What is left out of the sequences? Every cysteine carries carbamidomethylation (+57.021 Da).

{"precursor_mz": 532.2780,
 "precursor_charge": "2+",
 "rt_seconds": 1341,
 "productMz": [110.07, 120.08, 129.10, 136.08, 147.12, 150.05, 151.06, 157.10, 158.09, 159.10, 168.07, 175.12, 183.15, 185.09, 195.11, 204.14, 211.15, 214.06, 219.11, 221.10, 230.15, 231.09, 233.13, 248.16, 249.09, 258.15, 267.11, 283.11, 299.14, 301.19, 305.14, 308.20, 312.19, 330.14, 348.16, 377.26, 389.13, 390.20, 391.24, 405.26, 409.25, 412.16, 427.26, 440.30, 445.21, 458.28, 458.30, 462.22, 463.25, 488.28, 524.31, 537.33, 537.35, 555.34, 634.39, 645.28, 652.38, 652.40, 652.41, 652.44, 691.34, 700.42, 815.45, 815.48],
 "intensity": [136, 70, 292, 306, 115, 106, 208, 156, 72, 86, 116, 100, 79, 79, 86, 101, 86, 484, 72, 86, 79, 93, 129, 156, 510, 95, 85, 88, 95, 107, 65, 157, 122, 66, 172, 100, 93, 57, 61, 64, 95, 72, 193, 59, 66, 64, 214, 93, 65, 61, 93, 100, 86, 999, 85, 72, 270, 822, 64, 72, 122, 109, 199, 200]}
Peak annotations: 248.16 = y2 | 458.30 = y4 | 555.34 = y5 | 652.40 = y6 | 815.45 = y7 | 249.09 = b2 | 412.16 = b3 | 129.10 = y1-H2O | 230.15 = y2-H2O | 537.33 = y5-H2O | 634.39 = y6-H2O | 348.16 = b3-CH4SO | 445.21 = b4-CH4SO | 221.10 = a2 | 308.20 = int PPI | 312.19 = int PIT | 409.25 = int PPIT | 136.08 = immonium Y
Sequences that fit:
  TM[Oxidation]YPPPITK [99%]
Elemental formula: C49H78N10O14S | Calculated mass: 1062.5420 Da | Matched intensity: 48% | Bonds covered: 5 of 8 | Source protein: Elongator complex protein 1 (Elp1, Q7TT37) | Order not fixed by the main ion series: T1-M2, P6-I7, T8-K9

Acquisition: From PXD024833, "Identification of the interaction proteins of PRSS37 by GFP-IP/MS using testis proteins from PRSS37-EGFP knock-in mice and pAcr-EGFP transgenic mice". The sample material stems from Mus musculus. Experimental condition: material: testis; genotype: PRSS37-EGFP knock-in heterozygous; extract: anti-GFP immunoprecipitation. Protein digestion was performed with trypsin. Mass spectrometer: TripleTOF 5600.